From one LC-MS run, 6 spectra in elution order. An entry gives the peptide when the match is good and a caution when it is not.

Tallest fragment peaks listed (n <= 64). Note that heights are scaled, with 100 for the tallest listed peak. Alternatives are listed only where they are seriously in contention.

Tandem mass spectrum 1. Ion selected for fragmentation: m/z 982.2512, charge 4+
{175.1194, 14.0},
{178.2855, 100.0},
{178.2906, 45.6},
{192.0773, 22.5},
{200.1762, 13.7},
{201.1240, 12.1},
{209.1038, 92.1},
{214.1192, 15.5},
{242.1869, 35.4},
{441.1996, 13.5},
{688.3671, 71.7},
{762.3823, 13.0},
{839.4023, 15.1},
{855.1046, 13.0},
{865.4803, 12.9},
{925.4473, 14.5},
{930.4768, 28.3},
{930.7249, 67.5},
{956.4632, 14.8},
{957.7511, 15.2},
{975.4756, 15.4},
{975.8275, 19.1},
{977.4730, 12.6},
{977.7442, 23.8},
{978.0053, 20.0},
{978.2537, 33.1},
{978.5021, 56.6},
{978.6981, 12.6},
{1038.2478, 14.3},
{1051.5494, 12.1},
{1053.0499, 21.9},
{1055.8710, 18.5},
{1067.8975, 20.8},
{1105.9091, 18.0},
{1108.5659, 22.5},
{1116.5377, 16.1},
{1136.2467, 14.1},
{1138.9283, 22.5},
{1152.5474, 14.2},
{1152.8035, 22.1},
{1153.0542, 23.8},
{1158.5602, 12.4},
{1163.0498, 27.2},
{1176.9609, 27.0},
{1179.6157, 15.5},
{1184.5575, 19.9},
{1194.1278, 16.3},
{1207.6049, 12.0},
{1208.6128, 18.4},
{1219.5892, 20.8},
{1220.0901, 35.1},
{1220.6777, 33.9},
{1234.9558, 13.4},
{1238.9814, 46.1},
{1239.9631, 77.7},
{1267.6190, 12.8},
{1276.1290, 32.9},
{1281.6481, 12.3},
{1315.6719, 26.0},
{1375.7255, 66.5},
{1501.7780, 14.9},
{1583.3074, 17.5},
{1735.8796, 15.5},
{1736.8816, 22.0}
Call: AHPDVELYTASIDQGLNE[Methyl]HGYIIPGLGDAGDKIFGTK
Confidence in the match: unlikely
Lower-ranked matches: AHPDVELYTASID[Methyl]QGLNEHGYIIPGLGDAGDKIFGTK - unlikely
Peak labels (best match):
209.1038 b2
441.1996 PDVE internal
688.3671 y14++
762.3823 b7
865.4803 y8
925.4473 b8
975.4756 b18-H2O++
977.7442 prec-H2O++++
1051.5494 y10
1108.5659 y11
1136.2467 y32+++
1163.0498 b21++
1184.5575 b11
1207.6049 y34+++
1219.5892 b22++
1220.0901 b22++ isotope
1239.9631 y35+++
1267.6190 b23-NH3++
1276.1290 b23++
1375.7255 y14

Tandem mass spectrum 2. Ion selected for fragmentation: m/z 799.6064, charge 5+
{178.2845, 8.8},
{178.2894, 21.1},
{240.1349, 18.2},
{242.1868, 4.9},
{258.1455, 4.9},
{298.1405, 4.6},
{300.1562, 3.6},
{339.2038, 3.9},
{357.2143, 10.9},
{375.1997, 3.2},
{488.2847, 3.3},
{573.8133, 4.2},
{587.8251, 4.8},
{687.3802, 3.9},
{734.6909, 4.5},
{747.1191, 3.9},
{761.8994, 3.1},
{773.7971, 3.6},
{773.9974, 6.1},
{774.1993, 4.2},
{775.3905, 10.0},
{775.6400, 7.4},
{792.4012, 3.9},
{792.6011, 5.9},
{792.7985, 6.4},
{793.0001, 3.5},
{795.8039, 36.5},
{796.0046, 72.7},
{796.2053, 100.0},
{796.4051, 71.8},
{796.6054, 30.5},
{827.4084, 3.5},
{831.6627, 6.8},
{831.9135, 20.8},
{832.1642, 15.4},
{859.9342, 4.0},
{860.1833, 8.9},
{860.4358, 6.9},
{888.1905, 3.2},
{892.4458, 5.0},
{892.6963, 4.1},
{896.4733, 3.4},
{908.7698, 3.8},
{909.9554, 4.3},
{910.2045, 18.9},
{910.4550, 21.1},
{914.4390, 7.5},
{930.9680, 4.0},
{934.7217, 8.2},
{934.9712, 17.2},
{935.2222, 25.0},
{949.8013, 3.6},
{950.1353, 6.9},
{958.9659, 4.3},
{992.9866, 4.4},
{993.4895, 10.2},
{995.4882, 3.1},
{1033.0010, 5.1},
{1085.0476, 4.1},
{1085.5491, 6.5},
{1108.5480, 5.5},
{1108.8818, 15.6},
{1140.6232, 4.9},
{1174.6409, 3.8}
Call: EKVAEIPELHAVSEFIHFAC[Carbamidomethyl]TSEDINNLSHALMLK isolated at M+1
Confidence in the match: possible
Lower-ranked matches: nothing close
Peak labels:
240.1349 b2-H2O
242.1868 y2-H2O
258.1455 b2
300.1562 VAE internal
339.2038 b3-H2O
357.2143 b3
573.8133 b10++
795.8039 prec-H2O^5
796.0046 prec-NH3^5
796.2053 prec-NH3^5 isotope
796.4051 prec-NH3^5 2nd isotope
796.6054 prec-NH3^5 3rd isotope
896.4733 b8
914.4390 y16-H2O++
949.8013 y25+++
950.1353 y25+++ isotope
958.9659 y17++
995.4882 y26+++
1108.5480 y29+++
1108.8818 y29+++ isotope
1140.6232 y10

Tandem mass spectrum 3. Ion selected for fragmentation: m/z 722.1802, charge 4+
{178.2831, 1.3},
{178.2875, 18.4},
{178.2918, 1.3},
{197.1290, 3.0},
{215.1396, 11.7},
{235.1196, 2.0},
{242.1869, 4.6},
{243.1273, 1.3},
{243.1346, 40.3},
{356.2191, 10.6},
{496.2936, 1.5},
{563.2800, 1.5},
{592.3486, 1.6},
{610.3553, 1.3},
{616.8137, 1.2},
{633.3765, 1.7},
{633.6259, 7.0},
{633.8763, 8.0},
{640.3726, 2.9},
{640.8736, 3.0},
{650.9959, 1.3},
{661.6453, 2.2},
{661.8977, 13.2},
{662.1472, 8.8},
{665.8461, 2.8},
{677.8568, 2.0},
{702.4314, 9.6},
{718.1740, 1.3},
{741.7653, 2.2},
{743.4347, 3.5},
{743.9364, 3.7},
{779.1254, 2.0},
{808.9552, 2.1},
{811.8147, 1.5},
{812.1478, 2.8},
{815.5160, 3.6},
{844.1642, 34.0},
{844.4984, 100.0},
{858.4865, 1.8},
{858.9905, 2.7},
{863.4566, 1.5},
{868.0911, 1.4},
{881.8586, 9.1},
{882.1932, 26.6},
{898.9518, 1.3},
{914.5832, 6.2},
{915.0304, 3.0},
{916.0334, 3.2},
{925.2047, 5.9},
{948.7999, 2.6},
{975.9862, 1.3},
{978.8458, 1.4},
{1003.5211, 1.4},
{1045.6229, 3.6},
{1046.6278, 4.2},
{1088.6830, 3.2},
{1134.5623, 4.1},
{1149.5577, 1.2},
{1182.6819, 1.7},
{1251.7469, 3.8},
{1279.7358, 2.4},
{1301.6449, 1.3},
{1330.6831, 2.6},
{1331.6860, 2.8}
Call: IEIPVLPLRDVVVYPHMVIPLFVGR[Methyl]
Confidence in the match: unlikely
Lower-ranked matches: nothing close
Peak labels:
215.1396 a2
243.1346 b2
356.2191 b3
633.3765 y22++++
640.3726 y11++
640.8736 y11++ isotope
661.6453 y23++++
702.4314 y6
811.8147 y21+++
812.1478 y21+++ isotope
815.5160 y7
844.1642 y22+++
844.4984 y22+++ isotope
881.8586 y23+++
882.1932 y23+++ isotope
914.5832 y8
1045.6229 y9
1046.6278 y9 isotope
1182.6819 y10
1279.7358 y11

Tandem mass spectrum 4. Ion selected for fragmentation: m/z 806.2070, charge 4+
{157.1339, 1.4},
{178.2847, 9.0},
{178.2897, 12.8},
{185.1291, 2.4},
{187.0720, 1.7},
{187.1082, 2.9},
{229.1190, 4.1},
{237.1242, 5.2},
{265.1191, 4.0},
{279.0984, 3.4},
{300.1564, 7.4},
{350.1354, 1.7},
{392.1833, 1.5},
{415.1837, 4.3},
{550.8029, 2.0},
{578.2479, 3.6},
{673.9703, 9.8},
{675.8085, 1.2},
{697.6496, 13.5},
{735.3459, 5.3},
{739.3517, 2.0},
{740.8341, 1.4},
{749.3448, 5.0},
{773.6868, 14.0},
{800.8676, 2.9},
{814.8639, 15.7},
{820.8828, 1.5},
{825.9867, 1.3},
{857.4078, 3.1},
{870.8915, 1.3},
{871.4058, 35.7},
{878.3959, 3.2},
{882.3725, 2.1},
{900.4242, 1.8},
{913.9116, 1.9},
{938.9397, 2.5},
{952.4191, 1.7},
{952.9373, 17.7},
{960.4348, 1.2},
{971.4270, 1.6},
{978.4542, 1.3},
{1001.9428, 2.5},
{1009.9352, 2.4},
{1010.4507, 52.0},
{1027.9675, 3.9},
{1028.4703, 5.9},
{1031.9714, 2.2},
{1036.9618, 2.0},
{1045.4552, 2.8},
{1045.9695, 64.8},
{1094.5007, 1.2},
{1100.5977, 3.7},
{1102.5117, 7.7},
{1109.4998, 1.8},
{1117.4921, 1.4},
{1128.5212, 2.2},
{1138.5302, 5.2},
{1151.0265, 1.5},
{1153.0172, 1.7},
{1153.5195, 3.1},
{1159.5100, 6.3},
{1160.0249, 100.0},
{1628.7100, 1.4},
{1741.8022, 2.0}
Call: unknown

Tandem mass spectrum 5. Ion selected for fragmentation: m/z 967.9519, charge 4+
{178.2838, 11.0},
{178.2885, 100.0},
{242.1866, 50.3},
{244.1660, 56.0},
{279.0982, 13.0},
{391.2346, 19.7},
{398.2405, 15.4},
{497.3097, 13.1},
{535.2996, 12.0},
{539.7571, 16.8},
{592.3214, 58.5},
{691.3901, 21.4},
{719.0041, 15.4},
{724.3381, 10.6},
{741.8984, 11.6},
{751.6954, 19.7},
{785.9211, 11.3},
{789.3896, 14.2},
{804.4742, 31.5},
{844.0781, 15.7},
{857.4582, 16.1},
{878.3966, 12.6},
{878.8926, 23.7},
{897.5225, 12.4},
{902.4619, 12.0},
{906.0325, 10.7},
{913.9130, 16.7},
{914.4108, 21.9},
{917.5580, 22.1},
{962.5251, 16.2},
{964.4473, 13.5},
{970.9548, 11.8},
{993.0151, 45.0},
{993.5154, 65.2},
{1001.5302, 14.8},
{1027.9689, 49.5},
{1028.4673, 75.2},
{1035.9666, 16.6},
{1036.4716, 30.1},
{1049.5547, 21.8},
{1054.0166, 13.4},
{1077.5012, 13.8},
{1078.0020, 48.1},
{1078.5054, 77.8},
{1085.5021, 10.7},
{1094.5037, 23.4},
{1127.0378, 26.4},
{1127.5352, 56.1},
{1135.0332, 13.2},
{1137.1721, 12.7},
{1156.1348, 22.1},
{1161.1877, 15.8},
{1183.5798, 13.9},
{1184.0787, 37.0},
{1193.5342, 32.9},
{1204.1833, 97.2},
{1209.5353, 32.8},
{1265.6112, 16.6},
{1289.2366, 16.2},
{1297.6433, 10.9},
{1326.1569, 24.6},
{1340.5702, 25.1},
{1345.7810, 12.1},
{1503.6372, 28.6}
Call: LNGDHVTHPDFMLYDALDVVLYM[Oxidation]DPMC[Carbamidomethyl]LDAFPK
Confidence in the match: probable
Lower-ranked matches: nothing close
Peak labels:
244.1660 y2
391.2346 y3
539.7571 y9++
751.6954 b20+++
789.3896 b21+++
878.3966 b15++
878.8926 b15++ isotope
913.9130 b16++
914.4108 b16++ isotope
1027.9689 b18++
1028.4673 b18++ isotope
1077.5012 b19++
1078.5054 y9
1127.0378 b20++
1127.5352 b20++ isotope
1183.5798 b21++
1184.0787 b21++ isotope
1193.5342 y10
1340.5702 y11
1503.6372 y12

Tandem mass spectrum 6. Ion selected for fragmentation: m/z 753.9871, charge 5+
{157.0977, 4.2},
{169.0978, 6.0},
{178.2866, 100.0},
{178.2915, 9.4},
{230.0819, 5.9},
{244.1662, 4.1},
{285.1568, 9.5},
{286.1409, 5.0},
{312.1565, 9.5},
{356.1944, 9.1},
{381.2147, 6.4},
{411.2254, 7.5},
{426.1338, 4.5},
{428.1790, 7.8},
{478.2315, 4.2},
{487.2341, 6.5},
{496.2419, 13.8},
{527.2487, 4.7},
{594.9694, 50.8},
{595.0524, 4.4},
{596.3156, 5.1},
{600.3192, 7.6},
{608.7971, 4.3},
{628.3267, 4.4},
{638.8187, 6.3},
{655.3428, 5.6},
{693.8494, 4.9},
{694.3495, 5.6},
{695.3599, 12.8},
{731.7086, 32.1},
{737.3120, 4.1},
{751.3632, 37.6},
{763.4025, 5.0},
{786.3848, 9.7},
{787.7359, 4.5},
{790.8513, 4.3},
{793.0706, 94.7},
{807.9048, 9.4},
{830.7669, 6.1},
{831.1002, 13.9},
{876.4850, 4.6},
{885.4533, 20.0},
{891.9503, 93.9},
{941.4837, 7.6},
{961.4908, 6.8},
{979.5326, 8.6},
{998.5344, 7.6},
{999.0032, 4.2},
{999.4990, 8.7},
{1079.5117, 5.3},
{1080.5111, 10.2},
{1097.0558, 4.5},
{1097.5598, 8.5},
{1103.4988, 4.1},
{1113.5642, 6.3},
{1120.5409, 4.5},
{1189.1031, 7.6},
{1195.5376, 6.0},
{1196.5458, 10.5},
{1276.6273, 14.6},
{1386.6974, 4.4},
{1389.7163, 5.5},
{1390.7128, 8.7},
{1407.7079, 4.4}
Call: GVQAMLDAVIDYLPSPVDVPAIN[Deamidated]GILDDGKDTPAER
Confidence in the match: confident
Lower-ranked matches: nothing close
Peak labels:
157.0977 b2
169.0978 PA internal
285.1568 b3
286.1409 DAV internal
312.1565 PVD internal
356.1944 b4
381.2147 PSPV internal
411.2254 PVDV internal
487.2341 b5
496.2419 PSPVD internal
594.9694 y17+++
600.3192 b6
608.7971 y11++
693.8494 y13++
694.3495 y13++ isotope
731.7086 y21+++
751.3632 y14++
786.3848 b8
793.0706 y23+++
807.9048 y15++
830.7669 y24+++
831.1002 y24+++ isotope
885.4533 b9
891.9503 y17++
941.4837 y18++
998.5344 b10
999.0032 y19++
999.4990 y19++ isotope
1097.0558 y21++
1097.5598 y21++ isotope
1103.4988 y10
1113.5642 b11
1189.1031 y23++
1276.6273 b12
1386.6974 y13
1389.7163 b13
1390.7128 b13 isotope

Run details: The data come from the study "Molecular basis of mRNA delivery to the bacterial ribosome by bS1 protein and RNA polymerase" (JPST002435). Species sampled: Escherichia coli. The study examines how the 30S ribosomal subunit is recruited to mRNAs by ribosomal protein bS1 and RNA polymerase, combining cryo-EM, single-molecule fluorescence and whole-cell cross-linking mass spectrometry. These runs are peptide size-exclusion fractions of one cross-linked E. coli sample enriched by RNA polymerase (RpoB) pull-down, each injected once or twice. Sample details: fraction: peptide SEC fraction 5. Digestion was done with trypsin. Fragmentation by HCD; spectra measured on Orbitrap Fusion Lumos.